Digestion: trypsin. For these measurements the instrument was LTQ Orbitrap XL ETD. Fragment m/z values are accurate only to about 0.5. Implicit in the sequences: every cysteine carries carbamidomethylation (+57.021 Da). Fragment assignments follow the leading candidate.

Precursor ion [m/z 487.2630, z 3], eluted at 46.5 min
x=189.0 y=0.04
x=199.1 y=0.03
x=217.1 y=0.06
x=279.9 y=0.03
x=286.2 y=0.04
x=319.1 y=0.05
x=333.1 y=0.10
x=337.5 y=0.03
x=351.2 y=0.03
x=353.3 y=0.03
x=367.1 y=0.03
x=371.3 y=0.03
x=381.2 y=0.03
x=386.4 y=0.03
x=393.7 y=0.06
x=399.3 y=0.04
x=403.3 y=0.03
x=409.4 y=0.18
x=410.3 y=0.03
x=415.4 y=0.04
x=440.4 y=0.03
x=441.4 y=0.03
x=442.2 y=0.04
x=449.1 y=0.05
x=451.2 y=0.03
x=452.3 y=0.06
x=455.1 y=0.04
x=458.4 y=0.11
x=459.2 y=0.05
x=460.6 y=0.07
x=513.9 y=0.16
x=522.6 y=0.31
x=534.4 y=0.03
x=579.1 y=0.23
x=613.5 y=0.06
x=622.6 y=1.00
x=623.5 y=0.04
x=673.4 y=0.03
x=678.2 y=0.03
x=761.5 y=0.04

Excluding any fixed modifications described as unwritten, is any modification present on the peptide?
No, nothing to report.

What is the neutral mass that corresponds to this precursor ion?
Neutral mass = 3 × (m/z − 1.00728) = 1458.767 Da.

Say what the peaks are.
673.4 y6 | 458.4 y8++ +EI | 522.6 y9++ +Q | 579.1 y10++ +I | 622.6 y11++ +S | 217.1 b2 +DT | 409.4 y11-H2O+++ | 189.0 a2 | 513.9 b10-H2O++ or y9-NH3++

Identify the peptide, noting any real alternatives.
1. DTSIQEIDAALKR (almost certain)

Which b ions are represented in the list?
b2.

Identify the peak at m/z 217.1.
The peak at m/z 217.1 is the ion b2, which here means the first 2 residues (DT), charge 1+.

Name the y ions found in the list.
y6, y8, y9, y10 and y11.